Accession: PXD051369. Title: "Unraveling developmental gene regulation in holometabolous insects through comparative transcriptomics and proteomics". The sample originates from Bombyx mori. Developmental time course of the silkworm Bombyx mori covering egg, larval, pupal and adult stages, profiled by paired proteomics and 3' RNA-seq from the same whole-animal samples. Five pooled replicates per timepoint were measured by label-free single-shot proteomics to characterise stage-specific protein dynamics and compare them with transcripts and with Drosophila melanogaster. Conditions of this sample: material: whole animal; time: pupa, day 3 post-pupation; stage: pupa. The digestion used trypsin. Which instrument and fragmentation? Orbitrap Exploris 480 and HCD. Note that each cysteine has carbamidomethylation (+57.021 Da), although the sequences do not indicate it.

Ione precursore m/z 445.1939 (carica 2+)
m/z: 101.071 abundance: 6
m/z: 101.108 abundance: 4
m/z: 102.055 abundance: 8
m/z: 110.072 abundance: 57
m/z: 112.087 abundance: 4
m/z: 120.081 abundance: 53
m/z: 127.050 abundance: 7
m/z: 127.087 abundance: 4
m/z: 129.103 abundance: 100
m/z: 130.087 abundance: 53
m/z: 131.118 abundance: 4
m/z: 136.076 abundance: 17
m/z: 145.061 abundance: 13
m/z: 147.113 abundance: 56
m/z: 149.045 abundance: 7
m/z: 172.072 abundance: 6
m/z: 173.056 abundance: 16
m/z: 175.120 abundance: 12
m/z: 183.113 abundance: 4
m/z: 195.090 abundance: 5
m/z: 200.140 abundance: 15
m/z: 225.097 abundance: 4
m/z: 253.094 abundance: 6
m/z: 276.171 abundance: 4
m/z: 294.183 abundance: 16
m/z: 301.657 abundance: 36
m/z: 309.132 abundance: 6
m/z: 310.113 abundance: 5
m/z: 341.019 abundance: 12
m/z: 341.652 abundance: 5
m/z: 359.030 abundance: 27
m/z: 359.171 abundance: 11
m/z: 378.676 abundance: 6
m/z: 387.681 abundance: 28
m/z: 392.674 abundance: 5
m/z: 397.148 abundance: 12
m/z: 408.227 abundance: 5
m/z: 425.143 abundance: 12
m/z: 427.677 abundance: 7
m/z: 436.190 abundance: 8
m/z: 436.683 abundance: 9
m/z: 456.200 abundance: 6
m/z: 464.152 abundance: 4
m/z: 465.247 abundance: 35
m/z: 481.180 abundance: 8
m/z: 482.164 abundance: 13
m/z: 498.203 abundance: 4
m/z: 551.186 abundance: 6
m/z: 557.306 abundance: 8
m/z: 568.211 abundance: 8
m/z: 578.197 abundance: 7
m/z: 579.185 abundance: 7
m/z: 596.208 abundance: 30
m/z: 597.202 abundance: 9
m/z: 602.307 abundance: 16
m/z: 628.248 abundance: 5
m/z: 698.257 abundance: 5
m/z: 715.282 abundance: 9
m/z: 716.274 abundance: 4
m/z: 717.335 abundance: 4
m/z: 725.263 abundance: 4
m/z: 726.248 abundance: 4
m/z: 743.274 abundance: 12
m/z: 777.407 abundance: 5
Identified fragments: 101.108: immonium K, 110.072: immonium H, 120.081: immonium F, 129.103: y1-H2O, 130.087: y1-NH3, 145.061: a2, 147.113: y1, 172.072: int(GN), 173.056: b2, 195.090: int(HG), 225.097: int(DH-CO), 253.094: int(DH), 276.171: y2-H2O, 294.183: y2, 301.657: y5^2, 309.132: int(HGN), 310.113: int(GDH), 359.171: y6^2, 378.676: y7-H2O^2, 387.681: y7^2, 397.148: a4, 408.227: y3, 425.143: b4, 436.190: parent-H2O^2, 436.683: parent-NH3^2, 456.200: int(HGNF), 464.152: b5-H2O, 465.247: y4, 482.164: b5, 568.211: a6, 578.197: b6-H2O, 579.185: b6-NH3, 596.208: b6, 602.307: y5, 715.282: a7, 717.335: y6, 725.263: b7-H2O, 726.248: b7-NH3, 743.274: b7
Matches:
#1 DGDHGNFK, probability 99%
Modifications: none | Elemental formula: C37H52N12O14 | Error: +0.7 ppm | Matched intensity: 78% | Taxon: Bombyx mori | Observed mass: 888.373 Da | Termini: one end was not made by the enzyme